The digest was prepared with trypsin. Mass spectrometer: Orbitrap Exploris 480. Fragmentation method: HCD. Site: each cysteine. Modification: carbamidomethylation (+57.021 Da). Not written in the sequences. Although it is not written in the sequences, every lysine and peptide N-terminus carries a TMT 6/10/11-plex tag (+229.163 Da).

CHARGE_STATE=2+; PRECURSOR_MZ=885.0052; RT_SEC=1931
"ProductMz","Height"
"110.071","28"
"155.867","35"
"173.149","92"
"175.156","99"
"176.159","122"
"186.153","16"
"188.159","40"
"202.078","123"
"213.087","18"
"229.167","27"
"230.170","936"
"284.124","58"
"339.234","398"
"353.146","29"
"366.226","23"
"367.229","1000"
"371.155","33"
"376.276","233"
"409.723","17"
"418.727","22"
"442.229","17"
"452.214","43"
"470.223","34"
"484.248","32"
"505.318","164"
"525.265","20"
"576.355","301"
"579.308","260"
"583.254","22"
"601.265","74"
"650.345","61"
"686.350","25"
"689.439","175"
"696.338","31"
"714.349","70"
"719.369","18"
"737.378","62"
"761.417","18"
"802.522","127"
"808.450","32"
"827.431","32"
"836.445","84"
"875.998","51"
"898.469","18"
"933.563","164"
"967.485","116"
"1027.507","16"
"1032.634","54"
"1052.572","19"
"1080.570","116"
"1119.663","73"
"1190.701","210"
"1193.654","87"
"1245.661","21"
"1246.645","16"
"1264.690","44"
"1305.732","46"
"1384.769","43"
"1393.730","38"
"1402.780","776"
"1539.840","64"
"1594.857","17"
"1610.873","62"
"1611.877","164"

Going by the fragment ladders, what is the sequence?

The uncharged mass of the precursor at m/z 885.0052 (2+) is 1767.996 Da.

Series: y; read from: C-terminus; start: water plus a proton (19.018):
y1 376.276: +357.258 = K(+229.16)
y2 505.318: +129.042 = E
y3 576.355: +71.037 = A
y4 689.439: +113.084 = L/I
y5 802.522: +113.083 = L/I
y6 933.563: +131.041 = M
y7 1032.634: +99.071 = V
y8 1119.663: +87.029 = S
y9 1190.701: +71.038 = A
y10 1305.732: +115.031 = D
y11 1402.780: +97.048 = P
Last y ion to MH+: 366.22 = H with the terminal +229.16

b ions in order from the N-terminus, measured from a proton (1.007):
b1 367.229: +366.222 = H with the terminal +229.16
b3 579.308: +212.079 = a mass that would fit D + P
b4 650.345: +71.037 = A
b5 737.378: +87.033 = S
b6 836.445: +99.067 = V
b7 967.485: +131.040 = M
b8 1080.570: +113.085 = L/I
b9 1193.654: +113.084 = L/I
b10 1264.690: +71.036 = A
b11 1393.730: +129.040 = E
Whole peptide (MH+, less water) minus the last b ion: 357.26 = K(+229.16)

The peptide that matches is HPDASVMLIAEK, with a calculated mass of 1767.996 Da. The masses do not tell L from I, so that choice is not read from the ladders.

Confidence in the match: near certain
Peak identities:
H immonium: 110.071
int(PD): 213.087
tag ion: 230.170
int(PDA): 284.124
a1: 339.234
b1: 367.229
int(PDAS): 371.155
y1: 376.276
b6-H2O^2+: 409.723
b6^2+: 418.727
int(PDASV): 470.223
b7^2+: 484.248
y2: 505.318
y3: 576.355
b3: 579.308
int(PDASVM): 601.265
b4: 650.345
y4: 689.439
b5-H2O: 719.369
b5: 737.378
y5: 802.522
a6: 808.450
b6: 836.445
parent-H2O^2+: 875.998
y6: 933.563
b7: 967.485
y7: 1032.634
a8: 1052.572
b8: 1080.570
y8: 1119.663
y9: 1190.701
b9: 1193.654
b10: 1264.690
y10: 1305.732
y11-H2O: 1384.769
b11: 1393.730
y11: 1402.780